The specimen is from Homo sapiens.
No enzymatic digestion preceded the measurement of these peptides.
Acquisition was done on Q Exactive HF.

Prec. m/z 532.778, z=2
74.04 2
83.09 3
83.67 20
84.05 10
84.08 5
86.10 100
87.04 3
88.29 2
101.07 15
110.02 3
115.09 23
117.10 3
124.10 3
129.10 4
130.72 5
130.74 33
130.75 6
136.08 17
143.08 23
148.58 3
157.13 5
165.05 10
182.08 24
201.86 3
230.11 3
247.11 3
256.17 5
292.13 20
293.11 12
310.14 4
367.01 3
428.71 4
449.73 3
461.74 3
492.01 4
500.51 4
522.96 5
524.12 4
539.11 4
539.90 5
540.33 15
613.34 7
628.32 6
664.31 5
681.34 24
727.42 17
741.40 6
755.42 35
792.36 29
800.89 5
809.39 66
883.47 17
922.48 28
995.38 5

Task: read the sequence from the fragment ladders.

The precursor m/z of 532.778 at charge 2+ translates to a neutral mass of 1063.541 Da.

y series from the C-terminal end, starting value H2O + H+ (19.018):
y1 182.08: +163.06 = Y
y2 310.14: +128.06 = Q
y? 681.34: +371.20 = a stretch of undetermined residues
y? 809.39: +128.05 = Q
y? 922.48: +113.09 = L/I
Last y ion to MH+: 142.07 = maybe A + A

Beginning at a proton (1.007), read the b ions from the N-terminus:
b2 143.08: +142.07 = maybe A + A
b3 256.17: +113.09 = L/I
b5 540.33: +284.16 = a gap (could be Q + R, in either order)
b7 755.42: +215.09 = a gap (could be N + T, or Q + S, in either order)
b8 883.47: +128.05 = Q
Difference between MH+ less water and the last b ion: 163.07 = Y

Between the cleavages of b 540.33 and y 681.34, by the precursor mass: 156.11 = R

Sequence with mass gaps: <142.07>LQR<215.09>QY. Mass does not tell L from I, so L stands for either.

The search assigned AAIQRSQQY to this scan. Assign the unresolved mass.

142.07: AA, 142.074 by calculation
215.09: SQ, 215.091 by calculation
Whole peptide: calculated 1063.541 Da, measured 1063.541.

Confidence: 99%
Peak labels: 84.05 [imm Q-NH3] | 86.10 [imm L/I] | 101.07 [imm Q] | 115.09 [a2] | 136.08 [imm Y] | 143.08 [b2] | 182.08 [y1] | 256.17 [b3] | 292.13 [y2-H2O] | 293.11 [y2-NH3] | 310.14 [y2] | 461.74 [y7++] | 540.33 [b5] | 664.31 [y5-NH3] | 681.34 [y5] | 727.42 [a7] | 755.42 [b7] | 792.36 [y6-NH3] | 809.39 [y6] | 883.47 [b8] | 922.48 [y7]